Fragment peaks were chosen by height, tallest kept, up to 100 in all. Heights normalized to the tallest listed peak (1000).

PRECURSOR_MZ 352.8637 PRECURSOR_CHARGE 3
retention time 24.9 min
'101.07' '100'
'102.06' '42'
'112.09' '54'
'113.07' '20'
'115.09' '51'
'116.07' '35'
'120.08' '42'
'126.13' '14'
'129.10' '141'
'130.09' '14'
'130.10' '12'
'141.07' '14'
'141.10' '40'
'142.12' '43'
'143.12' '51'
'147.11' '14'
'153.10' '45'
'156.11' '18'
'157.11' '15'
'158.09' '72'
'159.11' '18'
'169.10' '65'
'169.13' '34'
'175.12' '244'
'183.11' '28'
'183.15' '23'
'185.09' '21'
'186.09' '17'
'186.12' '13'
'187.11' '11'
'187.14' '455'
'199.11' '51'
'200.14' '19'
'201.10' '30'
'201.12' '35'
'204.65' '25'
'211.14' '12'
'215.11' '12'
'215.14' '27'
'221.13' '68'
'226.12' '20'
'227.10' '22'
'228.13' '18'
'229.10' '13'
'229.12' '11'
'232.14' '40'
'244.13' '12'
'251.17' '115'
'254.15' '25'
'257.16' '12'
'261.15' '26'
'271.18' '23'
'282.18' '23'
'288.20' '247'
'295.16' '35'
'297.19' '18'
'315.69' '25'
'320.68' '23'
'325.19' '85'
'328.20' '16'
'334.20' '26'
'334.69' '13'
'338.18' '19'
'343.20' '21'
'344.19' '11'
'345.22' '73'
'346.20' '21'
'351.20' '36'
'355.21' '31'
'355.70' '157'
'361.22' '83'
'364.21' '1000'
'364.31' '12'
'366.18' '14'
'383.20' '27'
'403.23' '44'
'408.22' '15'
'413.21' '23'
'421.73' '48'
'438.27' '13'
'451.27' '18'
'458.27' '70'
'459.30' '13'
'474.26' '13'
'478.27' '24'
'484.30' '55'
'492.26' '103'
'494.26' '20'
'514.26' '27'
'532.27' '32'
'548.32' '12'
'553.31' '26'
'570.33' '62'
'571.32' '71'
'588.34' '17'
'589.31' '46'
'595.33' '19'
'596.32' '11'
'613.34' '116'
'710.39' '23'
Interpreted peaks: 175.12 = y1 | 232.14 = y2 | 345.22 = y3 | 251.17 = y4 2+ | 315.69 = y5 2+ | 364.21 = y6 2+ | 421.73 = y7 2+ | 478.27 = y8 2+ | 215.14 = b2 | 157.11 = y1-H2O | 158.09 = y1-NH3 | 215.11 = y2-NH3 | 328.20 = y3-NH3 | 484.30 = y4-NH3 | 613.34 = y5-NH3 | 710.39 = y6-NH3 | 355.21 = y6-H2O 2+ | 355.70 = y6-NH3 2+ | 413.21 = y7-NH3 2+ | 187.14 = a2 | 199.11 = internal PE-CO | 201.12 = internal LD-CO | 227.10 = internal PE | 229.12 = internal LD | 383.20 = internal PER | 553.31 = internal PERLG | 102.06 = Imm-E | 112.09 = Imm-R-NH3
Peptide call: TLDPERLGR
Confidence: very strong
Also possible: none found
Theoretical neutral mass: 1055.5724 Da
Precursor error: -2.9 ppm
Matched intensity: 53%
Cleavages seen: 8 of 8
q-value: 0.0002
Protein match: Complement C3 (C3, P01024)
Neutral mass: 1055.569 Da
Residues the ladder does not order: none

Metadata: Organisms in this study: Mycobacterium tuberculosis and Homo sapiens. Recorded for this sample: material: blood plasma; extract: FASP tryptic digest. Digestion of the proteins employed trypsin. Mass spectrometer Q Exactive, fragmentation HCD.